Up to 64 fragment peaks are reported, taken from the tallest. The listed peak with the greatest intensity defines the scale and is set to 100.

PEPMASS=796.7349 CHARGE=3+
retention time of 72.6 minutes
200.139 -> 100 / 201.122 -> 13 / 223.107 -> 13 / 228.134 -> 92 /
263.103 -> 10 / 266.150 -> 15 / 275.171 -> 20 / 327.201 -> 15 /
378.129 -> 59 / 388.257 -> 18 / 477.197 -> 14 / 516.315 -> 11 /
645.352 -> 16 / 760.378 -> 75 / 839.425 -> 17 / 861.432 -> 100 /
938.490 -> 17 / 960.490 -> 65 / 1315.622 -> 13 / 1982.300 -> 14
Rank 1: NIVNDPSVVFDDIVTN(+0.98)EQIQK
Chance of being right: 0.98
Alternative assignments: none
Modifications: deamidation on N16
Chemical formula: C104H166N26O38
Source protein: Ribonucleoside-diphosphate reductase 1 subunit beta (nrdB, P69925)
Observed mass: 2387.183 Da
Ion assignments: 275.171 y2, 388.257 y3, 516.315 y4, 645.352 y5, 760.378 y6, 861.432 y7, 960.490 y8, 228.134 b2, 327.201 b3, 839.425 b8, 938.490 b9, 1315.622 b12, 200.139 a2, 201.122 VT internal, 263.103 FD internal, 378.129 FDD internal, 477.197 VFDD internal

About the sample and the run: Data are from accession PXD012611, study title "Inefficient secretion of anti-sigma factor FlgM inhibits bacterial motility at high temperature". The biological material was derived from Escherichia coli. The study compares the proteome and transcriptome of Escherichia coli grown at 37°C and at febrile 42°C to explain why motility drops at high temperature. Proteomes were measured by data-independent acquisition, with a project-specific spectral library built from a pooled peptide sample split into high-pH fractions. Sample conditions: run type: fraction series; material: cells; pool: peptides of all growth temperatures (37°C and 42°C); extract: high pH reversed-phase peptide fraction. enzyme=trypsin. Data were collected on Q Exactive.